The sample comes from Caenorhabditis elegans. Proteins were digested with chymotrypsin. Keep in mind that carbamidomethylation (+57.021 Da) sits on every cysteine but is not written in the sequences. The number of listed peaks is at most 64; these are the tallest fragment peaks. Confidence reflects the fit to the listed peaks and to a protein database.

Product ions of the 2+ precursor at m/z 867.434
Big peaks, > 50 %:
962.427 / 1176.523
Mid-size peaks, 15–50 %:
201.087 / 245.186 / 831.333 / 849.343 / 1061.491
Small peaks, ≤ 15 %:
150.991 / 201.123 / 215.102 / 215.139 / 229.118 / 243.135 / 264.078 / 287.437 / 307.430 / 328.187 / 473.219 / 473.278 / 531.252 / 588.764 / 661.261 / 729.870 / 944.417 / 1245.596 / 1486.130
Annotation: 245.186: y2, 661.261: b6, 849.343: b8, 962.427: b9, 1061.491: b10, 531.252: b10 2+, 1176.523: b11, 588.764: b11 2+, 831.333: b8-H2O, 944.417: b9-H2O, 201.087: int(AE), 201.123: int(SL), 215.102: int(VD), 215.139: int(EL-CO), 229.118: int(DL), 243.135: int(EL), 328.187: int(LVD)
Peptide: KGNMDDTSLVDLAELL [very likely]
Chemical formula: C73H124N18O28S | Calculated monoisotopic mass: 1732.8553 Da | Share of listed intensity explained: 85% | Protein match: Mitochondrial import inner membrane translocase subunit TIM50 (scpl-4, Q22647) | Residues: 369-384 | Measured neutral mass: 1732.853 Da